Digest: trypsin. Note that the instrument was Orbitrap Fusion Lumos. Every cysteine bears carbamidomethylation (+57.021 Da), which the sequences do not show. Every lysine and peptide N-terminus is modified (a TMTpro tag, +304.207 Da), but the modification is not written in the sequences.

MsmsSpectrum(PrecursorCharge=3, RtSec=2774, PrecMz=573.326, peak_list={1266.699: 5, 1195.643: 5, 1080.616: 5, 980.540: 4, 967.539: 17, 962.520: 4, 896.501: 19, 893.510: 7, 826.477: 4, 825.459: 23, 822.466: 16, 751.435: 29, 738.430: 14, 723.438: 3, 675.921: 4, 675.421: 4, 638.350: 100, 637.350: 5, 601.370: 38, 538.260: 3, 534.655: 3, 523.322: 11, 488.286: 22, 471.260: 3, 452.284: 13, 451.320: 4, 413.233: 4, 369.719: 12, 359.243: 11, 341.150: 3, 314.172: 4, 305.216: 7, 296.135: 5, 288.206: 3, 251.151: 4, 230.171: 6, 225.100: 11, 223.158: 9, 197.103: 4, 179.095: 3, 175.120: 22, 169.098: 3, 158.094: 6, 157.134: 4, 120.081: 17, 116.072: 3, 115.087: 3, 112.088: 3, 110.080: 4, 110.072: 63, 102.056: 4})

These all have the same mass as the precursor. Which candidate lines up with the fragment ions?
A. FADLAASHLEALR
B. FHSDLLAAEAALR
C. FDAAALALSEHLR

A, FADLAASHLEALR.

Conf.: 99%
Matched peaks: 102.056 imm E, 110.072 imm H, 112.088 imm R-17, 120.081 imm F, 158.094 y1-17, 175.120 y1, 197.103 internal-SH-28, 223.158 internal-HL-28, 225.100 internal-SH, 251.151 internal-HL, 288.206 y2, 296.135 internal-ASH, 305.216 intact tag, 314.172 internal-LEA, 359.243 y3, 369.719 y6^2, 413.233 y7^2, 452.284 b1, 471.260 y4-17, 488.286 y4, 523.322 b2, 601.370 y5, 638.350 b3, 723.438 a4, 738.430 y6, 751.435 b4, 822.466 b5, 825.459 y7, 893.510 b6, 896.501 y8, 967.539 y9, 980.540 b7, 1080.616 y10, 1195.643 y11, 1266.699 y12